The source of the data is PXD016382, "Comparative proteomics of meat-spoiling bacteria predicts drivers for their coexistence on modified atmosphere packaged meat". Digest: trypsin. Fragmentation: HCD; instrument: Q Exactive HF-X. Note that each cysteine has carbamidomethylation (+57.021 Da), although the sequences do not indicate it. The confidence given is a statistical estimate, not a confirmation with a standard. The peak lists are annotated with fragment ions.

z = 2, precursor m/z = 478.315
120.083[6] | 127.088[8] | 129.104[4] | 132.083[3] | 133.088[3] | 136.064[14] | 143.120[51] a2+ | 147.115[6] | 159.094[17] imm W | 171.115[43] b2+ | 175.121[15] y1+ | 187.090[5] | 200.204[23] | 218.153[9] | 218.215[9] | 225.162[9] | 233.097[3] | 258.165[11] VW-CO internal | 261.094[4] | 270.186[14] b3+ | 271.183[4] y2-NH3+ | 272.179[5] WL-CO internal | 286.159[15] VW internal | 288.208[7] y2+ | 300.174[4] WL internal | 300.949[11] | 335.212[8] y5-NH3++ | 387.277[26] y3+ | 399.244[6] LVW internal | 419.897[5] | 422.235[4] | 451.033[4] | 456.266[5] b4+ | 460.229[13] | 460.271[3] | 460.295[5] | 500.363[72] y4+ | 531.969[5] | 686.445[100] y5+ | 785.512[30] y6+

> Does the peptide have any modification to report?
Nope.

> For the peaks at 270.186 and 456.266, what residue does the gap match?
The difference is 186.080, which corresponds to tryptophan (W), residue mass 186.079.

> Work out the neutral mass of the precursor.
954.615 Da, from (m/z − 1.00728) × 2.

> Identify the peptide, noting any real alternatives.
GLVWLVLR (0.99)

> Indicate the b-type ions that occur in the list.
b2, b3 and b4.

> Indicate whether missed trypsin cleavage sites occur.
It has none.

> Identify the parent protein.
Putative endonuclease Z1 domain-containing protein (BTBSAS_190011, A0A2X0QUQ1, Brochothrix thermosphacta), residues 643 to 650; number of other genes with the same peptide: 1.